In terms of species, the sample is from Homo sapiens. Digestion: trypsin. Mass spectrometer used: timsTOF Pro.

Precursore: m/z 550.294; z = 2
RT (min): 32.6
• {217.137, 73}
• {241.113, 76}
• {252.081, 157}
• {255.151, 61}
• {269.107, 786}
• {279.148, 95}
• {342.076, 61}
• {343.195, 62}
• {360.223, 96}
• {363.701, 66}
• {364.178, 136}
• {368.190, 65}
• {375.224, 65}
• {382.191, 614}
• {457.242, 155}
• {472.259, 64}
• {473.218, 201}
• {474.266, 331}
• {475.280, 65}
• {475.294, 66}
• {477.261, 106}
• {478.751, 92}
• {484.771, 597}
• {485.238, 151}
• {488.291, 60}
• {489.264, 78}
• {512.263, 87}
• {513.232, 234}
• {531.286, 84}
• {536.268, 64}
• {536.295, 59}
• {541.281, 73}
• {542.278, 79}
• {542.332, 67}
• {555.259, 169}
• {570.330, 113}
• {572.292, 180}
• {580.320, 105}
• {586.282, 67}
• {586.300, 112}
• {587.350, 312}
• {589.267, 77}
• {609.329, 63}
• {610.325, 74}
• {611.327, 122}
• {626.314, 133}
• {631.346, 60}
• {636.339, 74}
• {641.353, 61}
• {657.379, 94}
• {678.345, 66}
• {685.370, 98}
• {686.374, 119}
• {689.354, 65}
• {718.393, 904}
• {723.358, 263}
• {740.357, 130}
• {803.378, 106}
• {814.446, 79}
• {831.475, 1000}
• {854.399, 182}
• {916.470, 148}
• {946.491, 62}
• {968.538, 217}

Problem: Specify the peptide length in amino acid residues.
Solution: The peptide is 9 residues long.

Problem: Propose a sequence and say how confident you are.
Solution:
#1 MHLMINNVK, confident

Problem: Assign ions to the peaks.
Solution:
mz,ion
831.475,y7
718.393,y6
269.107,b2
382.191,b3
484.771,y8^2+
474.266,y4
587.350,y5
513.232,b4
968.538,y8
473.218,internal-MINN
854.399,b7
457.242,y4-17
485.238,a4
364.178,b3-18
626.314,b5
740.357,b6
570.330,y5-17
360.223,y3
814.446,y7-17
241.113,a2
541.281,precursor-18^2+
472.259,internal-LMIN
343.195,y3-17

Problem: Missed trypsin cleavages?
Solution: Zero.

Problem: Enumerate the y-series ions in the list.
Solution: y3, y4, y5, y6, y7 and y8.